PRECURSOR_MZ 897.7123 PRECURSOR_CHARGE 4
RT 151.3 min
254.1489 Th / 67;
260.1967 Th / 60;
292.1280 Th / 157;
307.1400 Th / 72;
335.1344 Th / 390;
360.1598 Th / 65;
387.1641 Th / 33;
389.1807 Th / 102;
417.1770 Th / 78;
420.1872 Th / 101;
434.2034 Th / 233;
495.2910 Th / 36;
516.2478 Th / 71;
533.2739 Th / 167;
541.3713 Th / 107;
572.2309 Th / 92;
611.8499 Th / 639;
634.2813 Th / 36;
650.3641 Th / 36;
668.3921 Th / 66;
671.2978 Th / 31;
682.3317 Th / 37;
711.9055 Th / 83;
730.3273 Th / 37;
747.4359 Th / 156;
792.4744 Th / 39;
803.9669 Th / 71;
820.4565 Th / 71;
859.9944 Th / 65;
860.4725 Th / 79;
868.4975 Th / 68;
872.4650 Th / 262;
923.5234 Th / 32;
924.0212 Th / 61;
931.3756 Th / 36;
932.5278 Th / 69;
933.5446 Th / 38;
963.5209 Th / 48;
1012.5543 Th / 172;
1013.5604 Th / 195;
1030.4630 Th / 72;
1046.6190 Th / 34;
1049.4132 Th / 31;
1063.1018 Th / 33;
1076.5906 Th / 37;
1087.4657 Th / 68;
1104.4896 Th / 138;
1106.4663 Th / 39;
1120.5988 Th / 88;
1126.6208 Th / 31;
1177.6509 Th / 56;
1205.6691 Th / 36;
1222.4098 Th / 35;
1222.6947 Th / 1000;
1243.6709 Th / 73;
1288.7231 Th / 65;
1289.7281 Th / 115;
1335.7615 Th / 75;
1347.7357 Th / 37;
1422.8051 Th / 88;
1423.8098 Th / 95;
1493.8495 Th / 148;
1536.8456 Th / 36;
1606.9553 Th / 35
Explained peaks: 260.1967 (y2) | 292.1280 (internal-YQ) | 307.1400 (a3) | 335.1344 (b3) | 360.1598 (internal-MLD) | 417.1770 (b4-NH3) | 420.1872 (internal-YQQ) | 434.2034 (b4) | 516.2478 (b5-NH3) | 533.2739 (b5) | 541.3713 (y5) | 611.8499 (y11++) | 668.3921 (y12++) | 682.3317 (internal-PLGYNH) | 711.9055 (y13++) | 747.4359 (y14++) | 792.4744 (y7) | 803.9669 (y15++) | 923.5234 (y17-NH3++) | 924.0212 (y17-NH3++ isotope) | 1012.5543 (y9) | 1013.5604 (y18++) | 1063.1018 (y19++) | 1087.4657 (b11-NH3) | 1104.4896 (b11) | 1120.5988 (y20++) | 1205.6691 (y11-NH3) | 1222.6947 (y11) | 1335.7615 (y12) | 1422.8051 (y13) | 1423.8098 (y13 isotope) | 1493.8495 (y14)
Putative IDs:
1. GNYVVDADGNVMLDVYQQIASIPLGYNHPALLK	99%
PTMs: none; Chemical formula: C162H251N41O49S; Calculated mass: 3586.8130 Da; Error: +2.0 ppm; Protein match: (S)-3-amino-2-methylpropionate transaminase (NEMVEDRAFT_v1g227385, A7SPT6); Location: 37-69; Organism: Nematostella vectensis; Observed mass: 3586.820 Da; Residues the ladder does not order: G1-Y3, D6-V11, M12-L13, Y16-Q18, P23-L24, G25-Y26, N27-H28, P29-L31, L32-K33

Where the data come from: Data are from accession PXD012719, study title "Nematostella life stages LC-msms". Species: Nematostella vectensis. The sample was digested using trypsin. Instrument = Q Exactive; fragmentation = HCD.